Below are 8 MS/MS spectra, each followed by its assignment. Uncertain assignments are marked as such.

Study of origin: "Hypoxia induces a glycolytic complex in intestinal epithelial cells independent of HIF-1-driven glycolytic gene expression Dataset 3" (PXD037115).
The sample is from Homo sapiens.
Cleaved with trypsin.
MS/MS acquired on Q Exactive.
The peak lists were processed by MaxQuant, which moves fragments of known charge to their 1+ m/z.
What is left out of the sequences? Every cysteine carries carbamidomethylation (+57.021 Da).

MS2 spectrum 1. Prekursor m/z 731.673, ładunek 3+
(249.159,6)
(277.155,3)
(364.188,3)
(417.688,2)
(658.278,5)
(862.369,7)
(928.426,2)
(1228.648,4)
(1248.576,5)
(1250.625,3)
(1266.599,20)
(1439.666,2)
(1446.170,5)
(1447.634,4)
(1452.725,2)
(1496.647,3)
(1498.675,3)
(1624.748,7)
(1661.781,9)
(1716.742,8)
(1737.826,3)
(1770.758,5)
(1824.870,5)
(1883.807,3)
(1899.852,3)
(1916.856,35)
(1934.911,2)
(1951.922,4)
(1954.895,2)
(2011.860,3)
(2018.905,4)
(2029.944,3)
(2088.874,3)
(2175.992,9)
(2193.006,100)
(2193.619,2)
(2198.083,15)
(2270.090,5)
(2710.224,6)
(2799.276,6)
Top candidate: YISLIYTNYEAGKDDYVK plus a calcium ion in place of two protons (+37.947 Da), site not determined
Chance of being right: 0.35
Close rivals: none close
Peak labels:
2193.006  precursor
1916.856  y16
1716.742  y14
249.159  a2
277.155  b2
2029.944  y17
1899.852  y16-NH3
364.188  b3

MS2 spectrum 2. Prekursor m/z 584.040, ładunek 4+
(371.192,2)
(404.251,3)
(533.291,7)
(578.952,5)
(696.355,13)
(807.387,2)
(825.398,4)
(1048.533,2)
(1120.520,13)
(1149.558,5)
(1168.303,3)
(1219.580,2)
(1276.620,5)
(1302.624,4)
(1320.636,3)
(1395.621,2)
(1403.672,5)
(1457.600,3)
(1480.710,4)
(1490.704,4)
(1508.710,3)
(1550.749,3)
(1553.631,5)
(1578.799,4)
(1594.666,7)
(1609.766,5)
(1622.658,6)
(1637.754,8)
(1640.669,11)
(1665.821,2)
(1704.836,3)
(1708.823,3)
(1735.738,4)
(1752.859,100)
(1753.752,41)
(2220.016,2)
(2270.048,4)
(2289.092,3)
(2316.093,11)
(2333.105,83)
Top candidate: IQEIIEQLDVTTSEYEKEK plus a potassium ion in place of a proton (+37.956 Da), site not determined
Chance of being right: 0.90
Close rivals: none close
Peak labels:
2333.105  precursor
696.355  y5
1120.520  b9
1637.754  b14
533.291  y4
1609.766  a14
1403.672  b12-H2O
1490.704  b13-H2O
825.398  y6
1302.624  b11-H2O
1508.710  b13
404.251  y3
1320.636  b11
807.387  y6-H2O
371.192  b3
2220.016  y18
1219.580  b10

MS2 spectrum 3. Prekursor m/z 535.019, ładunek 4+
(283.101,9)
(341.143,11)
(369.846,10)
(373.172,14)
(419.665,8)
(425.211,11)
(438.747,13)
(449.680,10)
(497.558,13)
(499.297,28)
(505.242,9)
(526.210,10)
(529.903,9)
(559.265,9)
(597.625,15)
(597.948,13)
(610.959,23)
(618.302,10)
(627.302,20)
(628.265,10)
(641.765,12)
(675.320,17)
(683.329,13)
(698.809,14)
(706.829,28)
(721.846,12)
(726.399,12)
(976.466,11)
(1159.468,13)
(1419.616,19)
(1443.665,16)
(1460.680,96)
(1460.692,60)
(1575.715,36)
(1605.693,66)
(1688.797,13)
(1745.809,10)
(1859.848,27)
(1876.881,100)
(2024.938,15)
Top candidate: not identified

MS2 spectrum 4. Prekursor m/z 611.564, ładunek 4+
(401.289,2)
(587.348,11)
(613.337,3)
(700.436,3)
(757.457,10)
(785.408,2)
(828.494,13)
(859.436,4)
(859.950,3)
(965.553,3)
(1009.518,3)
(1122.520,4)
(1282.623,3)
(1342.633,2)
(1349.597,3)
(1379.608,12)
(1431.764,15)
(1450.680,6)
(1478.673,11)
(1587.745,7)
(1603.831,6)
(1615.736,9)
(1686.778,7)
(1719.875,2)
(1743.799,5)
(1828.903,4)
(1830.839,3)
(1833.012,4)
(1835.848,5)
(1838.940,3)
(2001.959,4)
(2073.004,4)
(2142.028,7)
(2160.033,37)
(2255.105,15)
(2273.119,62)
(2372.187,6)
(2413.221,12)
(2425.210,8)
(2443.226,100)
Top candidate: AVLSAEQLRDEEVHAGLGELLR, carrying a potassium ion in place of a proton (+37.956 Da) at an undetermined site
Chance of being right: 0.90
Close rivals: none close
Peak labels:
2443.226  precursor
2273.119  y20
2160.033  y19
2255.105  y20-H2O
828.494  y8
1379.608  b12
587.348  y5
1478.673  b13
757.457  y7
1615.736  b14
1587.745  a14
1686.778  b15
2142.028  y19-H2O
1450.680  a13
2372.187  y21
1743.799  b16
2073.004  y18
2001.959  y17
700.436  y6
965.553  y9
1342.633  y12-H2O
401.289  y3

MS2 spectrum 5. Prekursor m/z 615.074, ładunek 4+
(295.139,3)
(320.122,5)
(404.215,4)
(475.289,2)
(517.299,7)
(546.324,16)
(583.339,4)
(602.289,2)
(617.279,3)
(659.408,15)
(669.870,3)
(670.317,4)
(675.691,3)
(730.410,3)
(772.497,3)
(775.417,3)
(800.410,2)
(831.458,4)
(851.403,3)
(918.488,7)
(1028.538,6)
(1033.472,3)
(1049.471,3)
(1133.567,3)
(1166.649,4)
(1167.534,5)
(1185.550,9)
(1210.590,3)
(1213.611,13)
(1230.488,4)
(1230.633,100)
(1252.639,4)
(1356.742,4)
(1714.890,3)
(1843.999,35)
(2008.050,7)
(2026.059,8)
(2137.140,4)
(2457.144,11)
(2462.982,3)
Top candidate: N[Ammonia-loss]GFIQSLKDDPSQSANLLAEAKK
Chance of being right: 0.20
Close rivals: NGFIQ[Ammonia-loss]SLKDDPSQSANLLAEAKK [0.15]
Peak labels, taking the likeliest candidate:
546.324  y5
659.408  y6
2026.059  y19-NH3
1356.742  y13
1714.890  y16
772.497  y7
669.870  y13-H2O^2
475.289  y4

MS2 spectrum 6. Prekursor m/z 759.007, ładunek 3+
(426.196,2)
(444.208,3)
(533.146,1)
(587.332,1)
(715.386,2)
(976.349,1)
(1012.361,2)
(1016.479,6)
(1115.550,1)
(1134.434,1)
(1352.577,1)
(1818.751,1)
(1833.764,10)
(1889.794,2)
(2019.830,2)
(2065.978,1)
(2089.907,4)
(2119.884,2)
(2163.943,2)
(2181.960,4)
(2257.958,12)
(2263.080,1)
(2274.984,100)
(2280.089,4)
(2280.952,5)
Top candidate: NASLASSNNDLQVAEEQYQR with a potassium ion in place of a proton (+37.956 Da); the site is not settled
Chance of being right: 0.40
Close rivals: none close
Peak labels:
2274.984  precursor
2089.907  y18
1889.794  y16
1012.361  b10
1818.751  y15
1352.577  b13

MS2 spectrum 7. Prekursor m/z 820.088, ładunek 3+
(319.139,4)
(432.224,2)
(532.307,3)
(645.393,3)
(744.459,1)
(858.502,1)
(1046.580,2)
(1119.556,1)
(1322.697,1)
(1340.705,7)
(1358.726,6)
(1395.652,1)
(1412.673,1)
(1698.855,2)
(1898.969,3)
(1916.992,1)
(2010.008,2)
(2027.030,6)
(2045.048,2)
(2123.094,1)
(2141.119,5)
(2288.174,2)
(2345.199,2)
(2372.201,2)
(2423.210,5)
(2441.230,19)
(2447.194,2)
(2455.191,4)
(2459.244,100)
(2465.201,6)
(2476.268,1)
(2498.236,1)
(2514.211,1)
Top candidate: not identified

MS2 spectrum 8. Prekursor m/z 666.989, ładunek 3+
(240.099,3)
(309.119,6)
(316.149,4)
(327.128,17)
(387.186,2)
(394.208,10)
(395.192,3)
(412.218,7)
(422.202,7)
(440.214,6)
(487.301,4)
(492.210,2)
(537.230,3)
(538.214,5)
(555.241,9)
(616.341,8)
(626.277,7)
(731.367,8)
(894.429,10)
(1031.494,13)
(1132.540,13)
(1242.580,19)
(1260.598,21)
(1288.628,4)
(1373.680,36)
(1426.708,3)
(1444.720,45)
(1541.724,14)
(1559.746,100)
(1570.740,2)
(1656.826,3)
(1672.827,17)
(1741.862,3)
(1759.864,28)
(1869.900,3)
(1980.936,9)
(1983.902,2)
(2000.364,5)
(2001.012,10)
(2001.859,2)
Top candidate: EQS[Dehydrated]LDALQTHYDELQAR
Chance of being right: 0.45
Close rivals: E[Dehydrated]QSLDALQTHYDELQAR [0.45]
Peak labels, taking the likeliest candidate:
1559.746  y13
1444.720  y12
1373.680  y11
1260.598  y10
1242.580  y10-H2O
327.128  b3
1672.827  y14
1541.724  y13-H2O
1132.540  y9
1031.494  y8
894.429  y7
555.241  b5
731.367  y6
616.341  y5
422.202  b4-H2O
626.277  b6
412.218  a4
440.214  b4
309.119  b3-H2O
538.214  b5-NH3
487.301  y4
1426.708  y12-H2O
1869.900  y16
240.099  b2-H2O
537.230  b5-H2O
1741.862  y15